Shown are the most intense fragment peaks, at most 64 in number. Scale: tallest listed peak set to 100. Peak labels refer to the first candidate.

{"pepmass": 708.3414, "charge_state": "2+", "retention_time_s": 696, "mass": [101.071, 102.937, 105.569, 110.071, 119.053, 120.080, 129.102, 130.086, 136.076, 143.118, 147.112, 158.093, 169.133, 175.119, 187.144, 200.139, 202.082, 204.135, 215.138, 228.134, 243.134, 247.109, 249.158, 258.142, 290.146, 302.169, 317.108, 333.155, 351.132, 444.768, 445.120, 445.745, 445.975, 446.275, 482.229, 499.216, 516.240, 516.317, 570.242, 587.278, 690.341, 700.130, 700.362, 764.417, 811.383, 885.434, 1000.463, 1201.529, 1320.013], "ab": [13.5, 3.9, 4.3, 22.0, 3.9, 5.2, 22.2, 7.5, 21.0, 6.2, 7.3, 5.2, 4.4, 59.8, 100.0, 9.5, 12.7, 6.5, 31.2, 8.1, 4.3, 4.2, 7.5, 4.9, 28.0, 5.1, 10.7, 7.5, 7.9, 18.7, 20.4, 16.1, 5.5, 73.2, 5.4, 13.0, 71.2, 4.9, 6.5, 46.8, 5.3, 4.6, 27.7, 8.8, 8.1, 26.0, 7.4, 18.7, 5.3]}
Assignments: y1 175.119, y2 290.146, y4 516.240, y5 587.278, y6 700.362, y8 885.434, y9 1000.463, y11 1201.529, b2 215.138, b3 302.169, y1-NH3 158.093, y4-NH3 499.216, b6-H2O 570.242, b8-H2O 811.383, a2 187.144, int. SN 202.082, int. SND 317.108, imm. Q 101.071
Leading candidate: TLSNDGQLAPEDR
Confidence: firm
Could also be: none in contention
Elemental formula: C57H94N18O24
Precursor error: -0.4 ppm
Matched intensity: 59%
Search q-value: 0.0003
Measured neutral mass: 1414.668 Da

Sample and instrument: Proteolysis: trypsin. The instrument in this experiment was Q Exactive; ions were fragmented by HCD.